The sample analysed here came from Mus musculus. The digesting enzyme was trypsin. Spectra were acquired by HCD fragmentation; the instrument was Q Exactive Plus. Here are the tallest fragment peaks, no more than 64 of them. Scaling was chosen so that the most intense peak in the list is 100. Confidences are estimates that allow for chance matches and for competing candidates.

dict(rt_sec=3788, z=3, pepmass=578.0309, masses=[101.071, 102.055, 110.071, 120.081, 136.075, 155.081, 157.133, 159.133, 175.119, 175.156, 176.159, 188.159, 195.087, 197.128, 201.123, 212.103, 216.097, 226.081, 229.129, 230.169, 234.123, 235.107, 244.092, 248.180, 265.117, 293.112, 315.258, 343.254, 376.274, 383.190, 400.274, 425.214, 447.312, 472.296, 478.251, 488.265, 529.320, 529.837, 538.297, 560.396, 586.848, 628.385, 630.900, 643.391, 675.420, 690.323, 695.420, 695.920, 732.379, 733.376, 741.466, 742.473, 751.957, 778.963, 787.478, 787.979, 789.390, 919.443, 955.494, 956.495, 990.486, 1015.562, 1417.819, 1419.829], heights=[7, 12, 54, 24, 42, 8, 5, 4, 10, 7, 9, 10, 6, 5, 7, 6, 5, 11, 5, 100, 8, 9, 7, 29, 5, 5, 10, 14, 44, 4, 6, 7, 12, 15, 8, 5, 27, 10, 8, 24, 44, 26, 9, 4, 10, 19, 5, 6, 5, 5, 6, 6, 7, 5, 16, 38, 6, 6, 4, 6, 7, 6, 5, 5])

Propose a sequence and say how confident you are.
[TMT6plex]-LEIK[TMT6plex]DDLAK[TMT6plex]
Confidence in the match: 99%

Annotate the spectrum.
376.274  y1+
447.312  y2+
560.396  y3+
675.420  y4+
630.900  y7++
695.420  y8++
343.254  b1+
472.296  b2+
586.848  b6++
643.391  b7++
315.258  a1+
102.055  imm. E
230.169  tag ion
695.920  y8++ isotope